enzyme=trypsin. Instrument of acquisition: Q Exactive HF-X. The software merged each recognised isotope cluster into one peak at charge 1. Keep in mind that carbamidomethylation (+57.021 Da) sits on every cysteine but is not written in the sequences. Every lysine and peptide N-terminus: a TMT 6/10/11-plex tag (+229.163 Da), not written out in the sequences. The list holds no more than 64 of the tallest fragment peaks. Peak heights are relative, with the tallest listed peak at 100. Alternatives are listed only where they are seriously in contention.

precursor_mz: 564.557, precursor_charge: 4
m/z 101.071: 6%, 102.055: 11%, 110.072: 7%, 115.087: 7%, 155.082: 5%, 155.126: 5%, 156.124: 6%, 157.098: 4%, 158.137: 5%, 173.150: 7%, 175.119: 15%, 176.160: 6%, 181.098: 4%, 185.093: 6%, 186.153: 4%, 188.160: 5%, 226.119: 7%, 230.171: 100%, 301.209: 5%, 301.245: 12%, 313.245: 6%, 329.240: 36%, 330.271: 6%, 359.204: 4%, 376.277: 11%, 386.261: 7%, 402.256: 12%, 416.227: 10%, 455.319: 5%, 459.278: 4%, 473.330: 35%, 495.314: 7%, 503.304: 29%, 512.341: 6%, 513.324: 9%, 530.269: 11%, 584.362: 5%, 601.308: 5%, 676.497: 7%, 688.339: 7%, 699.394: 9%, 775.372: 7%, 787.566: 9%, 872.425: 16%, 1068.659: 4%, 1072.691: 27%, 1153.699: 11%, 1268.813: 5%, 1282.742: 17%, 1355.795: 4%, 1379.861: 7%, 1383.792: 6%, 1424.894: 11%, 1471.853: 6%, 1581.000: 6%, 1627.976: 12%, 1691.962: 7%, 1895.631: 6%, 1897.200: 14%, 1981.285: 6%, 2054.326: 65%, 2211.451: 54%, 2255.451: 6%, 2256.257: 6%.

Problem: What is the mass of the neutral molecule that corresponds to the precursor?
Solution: 2254.199 Da, found by subtracting 1.00728 from the m/z and multiplying the difference by 4.

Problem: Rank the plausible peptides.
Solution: VPSEGPKETPSSANGPSR
Reliability: 99%

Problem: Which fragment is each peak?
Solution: 102.055 [imm. E], 175.119 [y1], 230.171 [cleaved tag], 301.245 [a1], 329.240 [b1], 359.204 [y3], 416.227 [y4], 495.314 [b3-H2O], 512.341 [int GPK], 513.324 [b3], 530.269 [y5], 584.362 [int PKE], 601.308 [y6], 688.339 [y7], 699.394 [b5], 775.372 [y8], 872.425 [y9], 1153.699 [b7], 1282.742 [b8], 1355.795 [a9], 1383.792 [b9]

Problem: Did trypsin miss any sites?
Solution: 1, located after K7.

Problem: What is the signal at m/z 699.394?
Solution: The ion b5 accounts for m/z 699.394: the first 5 residues (VPSEG), charge 1+.